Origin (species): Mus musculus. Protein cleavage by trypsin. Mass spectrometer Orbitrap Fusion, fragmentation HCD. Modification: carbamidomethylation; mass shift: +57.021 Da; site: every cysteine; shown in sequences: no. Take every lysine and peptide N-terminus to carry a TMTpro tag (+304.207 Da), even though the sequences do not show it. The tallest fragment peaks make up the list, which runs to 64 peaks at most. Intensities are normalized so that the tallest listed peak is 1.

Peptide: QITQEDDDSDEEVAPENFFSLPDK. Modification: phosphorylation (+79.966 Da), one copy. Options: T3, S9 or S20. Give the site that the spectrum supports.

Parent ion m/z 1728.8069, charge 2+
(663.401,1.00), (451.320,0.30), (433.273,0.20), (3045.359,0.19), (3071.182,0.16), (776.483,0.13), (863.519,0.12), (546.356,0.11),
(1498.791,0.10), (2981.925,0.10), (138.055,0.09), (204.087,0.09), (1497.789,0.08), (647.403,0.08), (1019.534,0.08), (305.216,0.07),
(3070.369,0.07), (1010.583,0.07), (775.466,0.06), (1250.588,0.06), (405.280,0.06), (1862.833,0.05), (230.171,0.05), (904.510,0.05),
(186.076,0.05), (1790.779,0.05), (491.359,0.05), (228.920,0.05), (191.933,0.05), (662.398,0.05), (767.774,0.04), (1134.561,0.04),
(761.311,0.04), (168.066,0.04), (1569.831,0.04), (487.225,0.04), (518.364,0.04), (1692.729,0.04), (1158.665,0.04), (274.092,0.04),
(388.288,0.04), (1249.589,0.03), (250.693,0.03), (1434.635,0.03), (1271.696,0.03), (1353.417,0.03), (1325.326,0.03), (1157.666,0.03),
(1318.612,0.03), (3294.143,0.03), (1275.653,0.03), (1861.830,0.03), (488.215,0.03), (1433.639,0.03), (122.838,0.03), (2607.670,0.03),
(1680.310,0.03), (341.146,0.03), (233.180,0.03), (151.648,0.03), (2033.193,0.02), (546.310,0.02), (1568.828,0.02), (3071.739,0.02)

b3 at 647.403, b4 at 775.466 and b6 at 1019.534 can be explained by S9 but not by T3. The fragment evidence, y5 at 863.519, y6 at 1010.583 and y10 at 1497.789, agrees with S9 but not with S20. It is on S9, making the peptide QITQEDDDS(ph)DEEVAPENFFSLPDK.

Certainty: almost certain, 99%
Fragment matches: [(663.401, "y3"), (451.320, "y1"), (433.273, "b1"), (776.483, "y4"), (863.519, "y5"), (546.356, "b2"), (1498.791, "y10 iso1"), (1497.789, "y10"), (647.403, "b3"), (1019.534, "b6"), (305.216, "cleaved tag"), (1010.583, "y6"), (775.466, "b4"), (405.280, "a1"), (1862.833, "b14-H3PO4 iso1"), (904.510, "b5"), (1790.779, "b13-H3PO4"), (1134.561, "b7"), (1569.831, "y11 iso1"), (518.364, "a2"), (1249.589, "b8"), (1434.635, "b10-H3PO4 iso1"), (1271.696, "y8"), (1318.612, "b9-H3PO4"), (1861.830, "b14-H3PO4"), (488.215, "internal PENF"), (1433.639, "b10-H3PO4"), (341.146, "internal PEN"), (1568.828, "y11")]